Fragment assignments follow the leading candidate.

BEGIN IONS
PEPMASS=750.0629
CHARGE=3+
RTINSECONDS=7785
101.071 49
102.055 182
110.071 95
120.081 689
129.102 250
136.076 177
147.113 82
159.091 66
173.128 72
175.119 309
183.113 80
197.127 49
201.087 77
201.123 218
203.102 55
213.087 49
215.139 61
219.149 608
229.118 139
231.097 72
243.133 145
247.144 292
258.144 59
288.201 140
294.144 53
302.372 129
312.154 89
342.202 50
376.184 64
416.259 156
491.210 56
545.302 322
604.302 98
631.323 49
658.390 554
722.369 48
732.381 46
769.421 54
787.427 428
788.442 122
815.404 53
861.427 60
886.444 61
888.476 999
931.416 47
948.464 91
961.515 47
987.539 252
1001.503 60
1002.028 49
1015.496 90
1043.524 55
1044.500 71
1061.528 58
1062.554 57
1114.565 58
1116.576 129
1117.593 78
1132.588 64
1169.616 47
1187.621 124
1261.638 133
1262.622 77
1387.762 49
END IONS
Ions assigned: [(175.119, "y1"), (288.201, "y2"), (416.259, "y3"), (545.302, "y4"), (658.390, "y5"), (787.427, "y6"), (888.476, "y7"), (987.539, "y8"), (1116.576, "y9"), (1187.621, "y10"), (1387.762, "y12"), (1001.503, "y17++"), (247.144, "b2"), (376.184, "b3"), (491.210, "b4"), (604.302, "b5"), (732.381, "b6"), (861.427, "b7"), (948.464, "b8"), (1061.528, "b9"), (1132.588, "b10"), (1261.638, "b11"), (631.323, "b11++"), (769.421, "y6-H2O"), (1169.616, "y10-H2O"), (931.416, "b8-NH3"), (1043.524, "b9-H2O"), (1044.500, "b9-NH3"), (1114.565, "b10-H2O"), (722.369, "b13-H2O++"), (219.149, "a2"), (173.128, "SI-CO internal"), (183.113, "SI-H2O internal"), (201.087, "AE internal"), (201.123, "SI internal"), (203.102, "TE-CO internal"), (213.087, "TE-H2O internal"), (215.139, "EL-CO internal"), (229.118, "VE internal"), (231.097, "TE internal"), (243.133, "EL internal"), (258.144, "KE internal"), (101.071, "imm. Q"), (102.055, "imm. E"), (120.081, "imm. F"), (788.442, "y6 M+1"), (1117.593, "y9 M+1"), (1262.622, "b11 M+1")]
Peptide candidates:
#1 FVEDLKESIAEVTELEQIR (very strong, 99%)
Mods: none; Calculated monoisotopic mass: 2247.1634 Da; Precursor mass error: +1.5 ppm; Bond coverage: 17 of 18; Order not fixed by the main ion series: F1-V2

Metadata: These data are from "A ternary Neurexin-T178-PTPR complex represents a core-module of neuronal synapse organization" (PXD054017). Species in the dataset: Mus musculus and Rattus norvegicus. Sample details: material: brain membrane fraction; treatment: none (input membranes); method: Q Exactive HF-X, HCD top25. The digest was prepared with trypsin. Fragmentation method: HCD.